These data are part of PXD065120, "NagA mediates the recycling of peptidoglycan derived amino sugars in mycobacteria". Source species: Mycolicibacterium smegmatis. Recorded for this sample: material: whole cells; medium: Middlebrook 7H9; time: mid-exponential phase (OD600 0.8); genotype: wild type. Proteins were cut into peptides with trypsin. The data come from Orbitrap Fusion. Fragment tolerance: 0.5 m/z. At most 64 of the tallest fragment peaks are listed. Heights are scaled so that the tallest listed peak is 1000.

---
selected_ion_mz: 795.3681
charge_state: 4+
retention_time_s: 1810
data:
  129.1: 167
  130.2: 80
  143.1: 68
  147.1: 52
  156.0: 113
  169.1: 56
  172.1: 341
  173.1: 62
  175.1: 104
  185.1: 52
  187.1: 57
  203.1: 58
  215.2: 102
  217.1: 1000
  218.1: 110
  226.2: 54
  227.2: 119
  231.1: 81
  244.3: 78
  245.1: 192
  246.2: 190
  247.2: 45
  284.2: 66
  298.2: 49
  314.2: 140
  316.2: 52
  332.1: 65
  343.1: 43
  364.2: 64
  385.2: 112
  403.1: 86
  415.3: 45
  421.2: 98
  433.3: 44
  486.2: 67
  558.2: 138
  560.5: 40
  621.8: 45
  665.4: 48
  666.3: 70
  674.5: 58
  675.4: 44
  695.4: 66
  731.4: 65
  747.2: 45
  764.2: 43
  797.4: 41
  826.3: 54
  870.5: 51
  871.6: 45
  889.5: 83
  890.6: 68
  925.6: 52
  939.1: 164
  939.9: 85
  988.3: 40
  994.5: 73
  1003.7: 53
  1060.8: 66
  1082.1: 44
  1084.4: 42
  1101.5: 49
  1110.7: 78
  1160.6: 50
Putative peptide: MILTTETAVVDKPADEDEHGHGHHHGHAH [0.99]
Modified residues: none; Bonds covered: 9 of 28; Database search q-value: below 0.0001; Protein: Chaperonin GroEL 1 (groEL1, A0QSS4); Neutral mass: 3177.443 Da; Order taken from the database: M1-I2, L3-D15, E16-H21, G22-H23
Annotated peaks:
- 217.1: a2
- 245.1: b2
- 939.1: y17(2+) or b26(3+)
- 558.2: y5
- 227.2: y2
- 156.0: y1
- 421.2: y4
- 403.1: y4-18
- 889.5: y8
- 695.4: y6
- 364.2: y3
- 797.4: y14(2+)